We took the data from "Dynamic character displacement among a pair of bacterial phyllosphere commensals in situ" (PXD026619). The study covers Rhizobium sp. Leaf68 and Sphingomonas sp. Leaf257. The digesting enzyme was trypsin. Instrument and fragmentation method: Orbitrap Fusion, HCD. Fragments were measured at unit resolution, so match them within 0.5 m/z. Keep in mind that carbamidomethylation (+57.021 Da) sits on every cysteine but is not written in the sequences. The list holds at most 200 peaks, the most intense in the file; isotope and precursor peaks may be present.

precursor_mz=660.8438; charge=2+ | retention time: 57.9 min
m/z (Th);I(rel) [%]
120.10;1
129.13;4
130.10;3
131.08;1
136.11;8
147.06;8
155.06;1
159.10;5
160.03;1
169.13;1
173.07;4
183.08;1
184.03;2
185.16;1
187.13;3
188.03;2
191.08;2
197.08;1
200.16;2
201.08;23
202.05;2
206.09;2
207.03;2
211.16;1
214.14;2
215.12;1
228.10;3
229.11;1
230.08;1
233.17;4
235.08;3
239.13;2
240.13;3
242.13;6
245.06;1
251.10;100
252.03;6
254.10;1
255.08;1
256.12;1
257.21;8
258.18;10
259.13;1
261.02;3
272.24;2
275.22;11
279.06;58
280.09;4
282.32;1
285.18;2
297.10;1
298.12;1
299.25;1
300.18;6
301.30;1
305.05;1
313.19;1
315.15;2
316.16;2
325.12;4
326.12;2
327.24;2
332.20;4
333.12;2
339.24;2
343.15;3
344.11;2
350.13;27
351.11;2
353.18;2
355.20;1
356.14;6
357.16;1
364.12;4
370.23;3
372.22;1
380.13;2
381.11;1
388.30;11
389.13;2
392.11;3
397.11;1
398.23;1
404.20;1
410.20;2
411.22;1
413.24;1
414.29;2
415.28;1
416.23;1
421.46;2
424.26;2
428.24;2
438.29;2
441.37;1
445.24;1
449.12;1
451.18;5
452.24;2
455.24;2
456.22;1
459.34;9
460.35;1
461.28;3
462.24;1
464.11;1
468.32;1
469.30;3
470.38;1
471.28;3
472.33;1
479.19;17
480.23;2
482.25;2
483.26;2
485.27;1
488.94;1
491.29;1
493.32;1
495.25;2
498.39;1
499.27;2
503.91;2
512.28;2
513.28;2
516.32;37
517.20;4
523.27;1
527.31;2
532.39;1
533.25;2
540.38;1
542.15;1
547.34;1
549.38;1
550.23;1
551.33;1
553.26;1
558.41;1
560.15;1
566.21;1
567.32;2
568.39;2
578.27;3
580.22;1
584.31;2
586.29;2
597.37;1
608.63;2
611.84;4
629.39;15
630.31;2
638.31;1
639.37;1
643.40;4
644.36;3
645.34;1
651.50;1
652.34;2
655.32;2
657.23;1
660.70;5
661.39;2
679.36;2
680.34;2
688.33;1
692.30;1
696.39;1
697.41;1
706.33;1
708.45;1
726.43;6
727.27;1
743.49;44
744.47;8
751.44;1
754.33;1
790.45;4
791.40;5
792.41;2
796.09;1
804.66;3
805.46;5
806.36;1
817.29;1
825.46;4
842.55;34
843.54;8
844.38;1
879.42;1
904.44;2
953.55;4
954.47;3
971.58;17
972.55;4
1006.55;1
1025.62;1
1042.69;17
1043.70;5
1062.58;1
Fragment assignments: y(1)-18 129.13 | Imm-Y 136.11 | y(1) 147.06 | a(2) 251.10 | y(2)-18 257.21 | y(2)-17 258.18 | b(2)-18 261.02 | y(2) 275.22 | b(2) 279.06 | b(3)-18 332.20 | b(3) 350.13 | b(3) isotope 351.11 | y(3)-18 370.23 | y(3) 388.30 | y(3) isotope 389.13 | a(4) 451.18 | y(4) 459.34 | y(4) isotope 460.35 | b(4)-18 461.28 | b(4)-18 isotope 462.24 | b(4) 479.19 | b(4) isotope 480.23 | y(5)-17 499.27 | y(5) 516.32 | y(5) isotope 517.20 | b(5) 578.27 | y(6) 629.39 | y(6) isotope 630.31 | y(7)-17 726.43 | y(7)-17 isotope 727.27 | y(7) 743.49 | y(7) isotope 744.47 | b(7) 805.46 | b(7) isotope 806.36 | y(8)-17 825.46 | y(8) 842.55 | y(8) isotope 843.54 | y(9)-18 953.55 | y(9) 971.58 | y(9) isotope 972.55 | y(10) 1042.69 | y(10) isotope 1043.70
Proposed peptides:
1) DYAEVNLGAIQK (99%)
Modifications: none | Precursor mass error: +0.7 ppm | Matched intensity: 62% | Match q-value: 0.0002 | Measured neutral mass: 1319.673 Da | Stretches of unproven order: D1-Y2